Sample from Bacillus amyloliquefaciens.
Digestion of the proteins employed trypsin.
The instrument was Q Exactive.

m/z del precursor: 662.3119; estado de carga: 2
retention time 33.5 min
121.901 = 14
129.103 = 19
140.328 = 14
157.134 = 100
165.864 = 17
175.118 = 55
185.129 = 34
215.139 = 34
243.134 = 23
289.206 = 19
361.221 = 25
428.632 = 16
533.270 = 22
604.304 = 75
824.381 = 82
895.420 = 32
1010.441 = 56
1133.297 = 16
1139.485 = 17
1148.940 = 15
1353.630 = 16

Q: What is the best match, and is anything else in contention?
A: ALEDAGYAGDSVR [99%]

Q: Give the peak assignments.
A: 157.134 (a2), 824.381 (y8), 604.304 (y6), 1010.441 (y10), 175.118 (y1), 215.139 (LE-CO internal), 185.129 (b2), 895.420 (y9), 361.221 (y3), 243.134 (LE internal), 533.270 (y5), 1139.485 (y11)

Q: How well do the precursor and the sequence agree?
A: By calculation the m/z is 662.3124, which means an error of -0.8 ppm.

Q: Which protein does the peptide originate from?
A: Polyketide synthase type I (difL, Q1RS52), residues 967 to 979 (other genes whose proteins hold it: 3).

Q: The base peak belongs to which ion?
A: m/z 157.134 is due to a2, that is, the first 2 residues (AL), charge 1+, minus CO.

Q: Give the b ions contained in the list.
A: b2.